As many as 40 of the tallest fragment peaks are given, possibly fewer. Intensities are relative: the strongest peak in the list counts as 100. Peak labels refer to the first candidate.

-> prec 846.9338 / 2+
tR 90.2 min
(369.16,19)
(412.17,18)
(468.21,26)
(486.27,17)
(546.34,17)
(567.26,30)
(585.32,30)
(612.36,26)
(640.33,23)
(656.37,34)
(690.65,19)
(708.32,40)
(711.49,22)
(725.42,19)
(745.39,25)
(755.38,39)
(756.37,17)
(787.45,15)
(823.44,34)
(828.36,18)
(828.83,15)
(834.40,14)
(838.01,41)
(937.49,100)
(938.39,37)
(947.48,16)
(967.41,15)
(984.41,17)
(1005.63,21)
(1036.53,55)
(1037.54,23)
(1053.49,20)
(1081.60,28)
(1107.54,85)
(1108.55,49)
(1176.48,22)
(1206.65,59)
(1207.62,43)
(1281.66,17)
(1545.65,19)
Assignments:
412.17,y3 +FVM[Oxidation]
640.33,y5 +PM
711.49,y6 +A
984.41,y9 +SAD
1081.60,y10 +P
612.36,b6
1053.49,b11
1281.66,b13 +PM
838.01,p-H2O++
Proposed peptide: KVIISAPSADAPMFVM[Oxidation] (60%)

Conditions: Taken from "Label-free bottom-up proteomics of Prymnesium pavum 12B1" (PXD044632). The analysed material came from Prymnesium parvum. Sample conditions: strain: 12B1; material: lyophilized cell pellet; extract: tryptic peptides (urea/SDS lysate). enzyme=trypsin. Fragment spectra were generated by CID and measured on Orbitrap Fusion. Expect fragment mass errors of up to 0.5 m/z.